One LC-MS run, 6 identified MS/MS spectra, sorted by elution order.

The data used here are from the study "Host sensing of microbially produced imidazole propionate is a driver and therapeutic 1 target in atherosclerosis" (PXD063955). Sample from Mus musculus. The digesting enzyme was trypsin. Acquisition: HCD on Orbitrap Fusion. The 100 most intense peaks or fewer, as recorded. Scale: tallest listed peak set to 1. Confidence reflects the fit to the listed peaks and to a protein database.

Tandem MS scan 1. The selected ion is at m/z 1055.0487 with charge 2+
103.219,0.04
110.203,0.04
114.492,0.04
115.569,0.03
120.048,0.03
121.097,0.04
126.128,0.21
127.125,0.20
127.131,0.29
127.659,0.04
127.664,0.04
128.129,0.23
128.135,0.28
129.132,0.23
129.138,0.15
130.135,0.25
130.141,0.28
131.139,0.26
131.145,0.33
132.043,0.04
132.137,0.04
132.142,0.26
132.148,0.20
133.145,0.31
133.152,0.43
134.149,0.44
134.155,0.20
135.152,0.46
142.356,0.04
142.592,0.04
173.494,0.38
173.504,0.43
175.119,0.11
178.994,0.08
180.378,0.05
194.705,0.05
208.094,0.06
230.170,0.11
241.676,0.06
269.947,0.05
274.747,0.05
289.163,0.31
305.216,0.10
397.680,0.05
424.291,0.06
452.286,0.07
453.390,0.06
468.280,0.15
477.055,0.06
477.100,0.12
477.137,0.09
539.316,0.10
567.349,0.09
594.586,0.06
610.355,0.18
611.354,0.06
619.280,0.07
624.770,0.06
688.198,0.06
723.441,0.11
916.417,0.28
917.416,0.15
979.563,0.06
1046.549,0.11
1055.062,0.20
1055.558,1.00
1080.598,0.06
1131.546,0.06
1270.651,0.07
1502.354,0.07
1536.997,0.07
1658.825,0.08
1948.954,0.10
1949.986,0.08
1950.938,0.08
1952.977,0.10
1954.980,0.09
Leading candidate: [+304.2071]-FSALQQTLPAENTDNR (99%)
Ions assigned: [(126.128, "reporter"), (127.125, "reporter"), (127.131, "reporter"), (128.129, "reporter"), (128.135, "reporter"), (129.132, "reporter"), (129.138, "reporter"), (130.135, "reporter"), (130.141, "reporter"), (131.139, "reporter"), (131.145, "reporter"), (132.137, "reporter"), (132.142, "reporter"), (132.148, "reporter"), (133.145, "reporter"), (133.152, "reporter"), (134.149, "reporter"), (134.155, "reporter"), (135.152, "reporter"), (175.119, "y1"), (289.163, "y2"), (305.216, "tag ion"), (424.291, "a1"), (452.286, "b1"), (539.316, "b2"), (610.355, "b3"), (611.354, "b3 iso1"), (619.280, "y5"), (723.441, "b4"), (916.417, "y8"), (917.416, "y8 iso1"), (979.563, "b6"), (1046.549, "prec-NH3++"), (1080.598, "b7")]

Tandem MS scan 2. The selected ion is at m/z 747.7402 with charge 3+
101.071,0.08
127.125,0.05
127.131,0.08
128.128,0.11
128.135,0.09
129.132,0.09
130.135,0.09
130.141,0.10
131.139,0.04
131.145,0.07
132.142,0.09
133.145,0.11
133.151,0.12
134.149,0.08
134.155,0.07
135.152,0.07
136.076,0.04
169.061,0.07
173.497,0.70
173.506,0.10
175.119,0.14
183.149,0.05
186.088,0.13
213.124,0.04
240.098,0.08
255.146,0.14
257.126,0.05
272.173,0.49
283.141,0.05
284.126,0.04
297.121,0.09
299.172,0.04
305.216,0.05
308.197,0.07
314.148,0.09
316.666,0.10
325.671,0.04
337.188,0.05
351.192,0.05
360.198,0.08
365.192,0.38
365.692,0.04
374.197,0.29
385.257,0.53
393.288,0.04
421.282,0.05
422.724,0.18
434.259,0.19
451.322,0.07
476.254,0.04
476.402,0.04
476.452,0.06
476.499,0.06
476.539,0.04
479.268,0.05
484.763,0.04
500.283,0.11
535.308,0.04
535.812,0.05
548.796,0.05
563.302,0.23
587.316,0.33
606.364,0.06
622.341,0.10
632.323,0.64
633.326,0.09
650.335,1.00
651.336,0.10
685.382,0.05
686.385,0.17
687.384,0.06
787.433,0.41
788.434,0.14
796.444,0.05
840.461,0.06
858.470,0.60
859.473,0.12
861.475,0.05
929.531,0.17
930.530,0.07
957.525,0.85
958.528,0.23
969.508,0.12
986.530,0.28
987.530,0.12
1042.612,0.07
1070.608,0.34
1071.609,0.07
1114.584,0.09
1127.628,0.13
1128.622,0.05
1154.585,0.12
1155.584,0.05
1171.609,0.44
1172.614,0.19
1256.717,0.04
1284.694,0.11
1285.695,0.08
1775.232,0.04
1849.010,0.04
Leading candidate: [+304.2071]-EESPPLIGQQATVSDIPR (99%)
Ions assigned: [(101.071, "imm. Q"), (127.125, "reporter"), (127.131, "reporter"), (128.128, "reporter"), (128.135, "reporter"), (129.132, "reporter"), (130.135, "reporter"), (130.141, "reporter"), (131.139, "reporter"), (131.145, "reporter"), (132.142, "reporter"), (133.145, "reporter"), (133.151, "reporter"), (134.149, "reporter"), (134.155, "reporter"), (135.152, "reporter"), (175.119, "y1"), (186.088, "internal GQ"), (255.146, "y2-NH3"), (257.126, "internal QQ"), (272.173, "y2"), (299.172, "internal IGQ"), (305.216, "tag ion"), (308.197, "internal PPL"), (314.148, "internal GQQ"), (385.257, "y3"), (421.282, "internal PPLI"), (434.259, "b1"), (484.763, "y9-H2O++"), (500.283, "y4"), (535.308, "a2"), (548.796, "y10-H2O++"), (563.302, "b2"), (587.316, "y5"), (606.364, "internal PPLIGQ"), (622.341, "a3"), (632.323, "b3-H2O"), (633.326, "b3-H2O iso1"), (650.335, "b3"), (651.336, "b3 iso1"), (686.385, "y6"), (687.384, "y6 iso1"), (787.433, "y7"), (788.434, "y7 iso1"), (796.444, "y15++"), (840.461, "y8-H2O"), (858.470, "y8"), (859.473, "y8 iso1"), (929.531, "a6"), (930.530, "a6 iso1"), (957.525, "b6"), (958.528, "b6 iso1"), (969.508, "y9-NH3"), (986.530, "y9"), (987.530, "y9 iso1"), (1042.612, "a7"), (1070.608, "b7"), (1071.609, "b7 iso1"), (1114.584, "y10"), (1127.628, "b8"), (1128.622, "b8 iso1"), (1154.585, "y11-NH3"), (1155.584, "y11-NH3 iso1"), (1171.609, "y11"), (1172.614, "y11 iso1"), (1284.694, "y12"), (1285.695, "y12 iso1")]

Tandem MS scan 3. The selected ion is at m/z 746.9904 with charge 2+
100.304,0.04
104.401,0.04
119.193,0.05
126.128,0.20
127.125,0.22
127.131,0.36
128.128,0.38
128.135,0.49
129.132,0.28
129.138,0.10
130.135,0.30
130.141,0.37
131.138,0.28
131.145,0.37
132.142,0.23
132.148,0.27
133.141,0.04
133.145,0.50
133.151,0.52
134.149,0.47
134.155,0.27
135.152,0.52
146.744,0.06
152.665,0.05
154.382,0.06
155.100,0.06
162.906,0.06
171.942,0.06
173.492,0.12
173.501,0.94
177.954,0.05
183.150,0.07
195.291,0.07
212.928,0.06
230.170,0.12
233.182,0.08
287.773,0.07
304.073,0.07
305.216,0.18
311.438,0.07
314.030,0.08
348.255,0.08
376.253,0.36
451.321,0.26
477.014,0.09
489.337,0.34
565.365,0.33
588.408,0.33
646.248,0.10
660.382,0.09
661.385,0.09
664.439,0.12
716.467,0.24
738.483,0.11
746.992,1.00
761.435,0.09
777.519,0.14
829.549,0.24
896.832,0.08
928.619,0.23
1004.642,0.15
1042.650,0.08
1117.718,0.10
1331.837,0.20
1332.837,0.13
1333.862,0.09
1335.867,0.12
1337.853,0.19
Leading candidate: [+304.2071]-AIVQLVNK[+304.2071] (99%)
Ions assigned: [(126.128, "reporter"), (127.125, "reporter"), (127.131, "reporter"), (128.128, "reporter"), (128.135, "reporter"), (129.132, "reporter"), (129.138, "reporter"), (130.135, "reporter"), (130.141, "reporter"), (131.138, "reporter"), (131.145, "reporter"), (132.142, "reporter"), (132.148, "reporter"), (133.141, "reporter"), (133.145, "reporter"), (133.151, "reporter"), (134.149, "reporter"), (134.155, "reporter"), (135.152, "reporter"), (305.216, "tag ion"), (348.255, "a1"), (376.253, "b1"), (451.321, "y1"), (489.337, "b2"), (565.365, "y2"), (588.408, "b3"), (664.439, "y3"), (716.467, "b4"), (738.483, "prec-NH3++"), (746.992, "prec++"), (777.519, "y4"), (829.549, "b5"), (928.619, "b6"), (1004.642, "y6"), (1117.718, "y7")]

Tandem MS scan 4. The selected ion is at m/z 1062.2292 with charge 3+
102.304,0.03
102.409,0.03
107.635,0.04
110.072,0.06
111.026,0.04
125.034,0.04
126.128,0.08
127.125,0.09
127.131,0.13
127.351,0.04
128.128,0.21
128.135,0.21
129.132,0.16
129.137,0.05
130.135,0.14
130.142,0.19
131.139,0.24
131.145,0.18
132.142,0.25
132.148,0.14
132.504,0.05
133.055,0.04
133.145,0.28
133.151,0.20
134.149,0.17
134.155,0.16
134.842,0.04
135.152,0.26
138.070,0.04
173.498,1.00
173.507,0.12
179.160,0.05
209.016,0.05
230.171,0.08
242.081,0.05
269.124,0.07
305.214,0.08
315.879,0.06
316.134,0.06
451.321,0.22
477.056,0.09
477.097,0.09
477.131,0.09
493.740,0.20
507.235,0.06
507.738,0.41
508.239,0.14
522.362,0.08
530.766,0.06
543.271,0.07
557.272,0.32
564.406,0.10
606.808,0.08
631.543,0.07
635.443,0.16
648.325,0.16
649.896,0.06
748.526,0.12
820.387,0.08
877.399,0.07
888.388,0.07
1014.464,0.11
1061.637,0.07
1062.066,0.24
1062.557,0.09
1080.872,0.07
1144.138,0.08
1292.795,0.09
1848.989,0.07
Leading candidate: [+304.2071]-EC[+57.0215]PEGHVVTYTPM[+15.9949]APGNYLIAIK[+304.2071] (90%)
Ions assigned: [(110.072, "imm. H"), (126.128, "reporter"), (127.125, "reporter"), (127.131, "reporter"), (128.128, "reporter"), (128.135, "reporter"), (129.132, "reporter"), (129.137, "reporter"), (130.135, "reporter"), (130.142, "reporter"), (131.139, "reporter"), (131.145, "reporter"), (132.142, "reporter"), (132.148, "reporter"), (133.145, "reporter"), (133.151, "reporter"), (134.149, "reporter"), (134.155, "reporter"), (135.152, "reporter"), (269.124, "internal PGN"), (305.214, "tag ion"), (316.134, "internal PM[+15.9949]A"), (451.321, "y1"), (507.738, "b6++"), (508.239, "b6++ iso1"), (557.272, "b7++"), (564.406, "y2"), (606.808, "b8++"), (635.443, "y3"), (648.325, "b9-H2O++"), (748.526, "y4"), (820.387, "b4"), (877.399, "b5"), (1014.464, "b6"), (1292.795, "y9")]

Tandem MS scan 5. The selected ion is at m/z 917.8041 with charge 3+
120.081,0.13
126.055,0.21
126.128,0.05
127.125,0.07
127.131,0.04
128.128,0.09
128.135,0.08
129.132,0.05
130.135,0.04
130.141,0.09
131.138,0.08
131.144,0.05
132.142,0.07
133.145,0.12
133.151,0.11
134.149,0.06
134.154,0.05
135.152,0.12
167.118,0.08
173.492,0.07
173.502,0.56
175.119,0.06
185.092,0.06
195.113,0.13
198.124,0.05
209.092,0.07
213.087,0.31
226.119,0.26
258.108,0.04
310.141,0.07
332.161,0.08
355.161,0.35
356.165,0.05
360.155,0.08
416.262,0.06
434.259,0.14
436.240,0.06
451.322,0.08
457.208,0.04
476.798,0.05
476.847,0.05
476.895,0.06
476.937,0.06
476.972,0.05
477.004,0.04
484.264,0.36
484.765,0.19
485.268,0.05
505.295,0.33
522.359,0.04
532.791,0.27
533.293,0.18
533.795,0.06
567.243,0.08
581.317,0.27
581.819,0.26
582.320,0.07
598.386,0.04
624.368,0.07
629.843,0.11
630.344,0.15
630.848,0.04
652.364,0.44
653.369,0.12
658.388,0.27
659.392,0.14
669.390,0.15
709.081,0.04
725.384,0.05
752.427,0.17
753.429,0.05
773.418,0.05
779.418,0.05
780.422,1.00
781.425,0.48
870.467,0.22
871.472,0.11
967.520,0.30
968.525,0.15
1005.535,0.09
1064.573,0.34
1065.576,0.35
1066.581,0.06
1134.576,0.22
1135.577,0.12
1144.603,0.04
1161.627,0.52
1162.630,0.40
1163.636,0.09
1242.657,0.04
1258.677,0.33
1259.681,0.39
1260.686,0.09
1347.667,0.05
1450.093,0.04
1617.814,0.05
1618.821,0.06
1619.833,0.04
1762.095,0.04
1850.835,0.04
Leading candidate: [+304.2071]-EAFQPQEPDFPPPPPDLEQLR (99%)
Ions assigned: [(120.081, "imm. F"), (126.128, "reporter"), (127.125, "reporter"), (127.131, "reporter"), (128.128, "reporter"), (128.135, "reporter"), (129.132, "reporter"), (130.135, "reporter"), (130.141, "reporter"), (131.138, "reporter"), (131.144, "reporter"), (132.142, "reporter"), (133.145, "reporter"), (133.151, "reporter"), (134.149, "reporter"), (134.154, "reporter"), (135.152, "reporter"), (167.118, "internal PP-CO"), (175.119, "y1"), (185.092, "internal PD-CO"), (195.113, "internal PP"), (198.124, "internal QP-CO"), (213.087, "internal PD"), (226.119, "internal QP"), (258.108, "internal QE"), (310.141, "internal PPD"), (355.161, "internal PQE"), (356.165, "internal PQE iso1"), (360.155, "internal PDF"), (416.262, "y3"), (434.259, "b1"), (457.208, "internal PDFP"), (484.264, "y8++"), (484.765, "y8++ iso1"), (485.268, "y8++ iso2"), (505.295, "b2"), (532.791, "y9++"), (533.293, "y9++ iso1"), (533.795, "y9++ iso2"), (567.243, "internal PQEPD"), (581.317, "y10++"), (581.819, "y10++ iso1"), (582.320, "y10++ iso2"), (624.368, "a3"), (629.843, "y11++"), (630.344, "y11++ iso1"), (630.848, "y11++ iso2"), (652.364, "b3"), (653.369, "b3 iso1"), (658.388, "y5"), (659.392, "y5 iso1"), (752.427, "a4"), (753.429, "a4 iso1"), (773.418, "y6"), (780.422, "b4"), (781.425, "b4 iso1"), (870.467, "y7"), (871.472, "y7 iso1"), (967.520, "y8"), (968.525, "y8 iso1"), (1005.535, "b6"), (1064.573, "y9"), (1065.576, "y9 iso1"), (1066.581, "y9 iso2"), (1134.576, "b7"), (1135.577, "b7 iso1"), (1144.603, "y10-NH3"), (1161.627, "y10"), (1162.630, "y10 iso1"), (1163.636, "y10 iso2"), (1258.677, "y11"), (1259.681, "y11 iso1"), (1260.686, "y11 iso2"), (1617.814, "y14"), (1618.821, "y14 iso1"), (1619.833, "y14 iso2")]

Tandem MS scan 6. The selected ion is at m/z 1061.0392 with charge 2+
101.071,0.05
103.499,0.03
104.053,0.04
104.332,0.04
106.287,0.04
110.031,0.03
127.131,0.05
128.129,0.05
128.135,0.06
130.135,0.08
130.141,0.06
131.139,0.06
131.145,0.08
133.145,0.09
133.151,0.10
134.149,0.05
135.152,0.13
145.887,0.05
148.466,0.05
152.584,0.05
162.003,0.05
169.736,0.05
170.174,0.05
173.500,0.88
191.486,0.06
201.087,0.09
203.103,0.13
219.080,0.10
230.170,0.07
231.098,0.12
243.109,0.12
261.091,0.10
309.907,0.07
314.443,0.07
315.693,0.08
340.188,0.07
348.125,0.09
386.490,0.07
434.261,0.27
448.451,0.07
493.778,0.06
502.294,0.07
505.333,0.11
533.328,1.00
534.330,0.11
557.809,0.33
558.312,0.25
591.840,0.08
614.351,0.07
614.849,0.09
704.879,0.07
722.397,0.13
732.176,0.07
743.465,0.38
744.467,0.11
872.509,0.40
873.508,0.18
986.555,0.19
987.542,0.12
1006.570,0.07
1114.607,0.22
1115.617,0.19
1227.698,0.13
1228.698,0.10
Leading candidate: [+304.2071]-EVPLENQLQSMEVTEA (90%)
Ions assigned: [(101.071, "imm. Q"), (104.053, "imm. M"), (127.131, "reporter"), (128.129, "reporter"), (128.135, "reporter"), (130.135, "reporter"), (130.141, "reporter"), (131.139, "reporter"), (131.145, "reporter"), (133.145, "reporter"), (133.151, "reporter"), (134.149, "reporter"), (135.152, "reporter"), (201.087, "y2-H2O"), (203.103, "internal TE-CO"), (219.080, "internal SM"), (231.098, "internal TE"), (243.109, "internal NQ"), (261.091, "internal ME"), (340.188, "internal PLE"), (348.125, "internal SME"), (434.261, "b1"), (505.333, "a2"), (533.328, "b2"), (534.330, "b2 iso1"), (743.465, "b4"), (744.467, "b4 iso1"), (872.509, "b5"), (873.508, "b5 iso1"), (986.555, "b6"), (1114.607, "b7"), (1115.617, "b7 iso1"), (1227.698, "b8"), (1228.698, "b8 iso1")]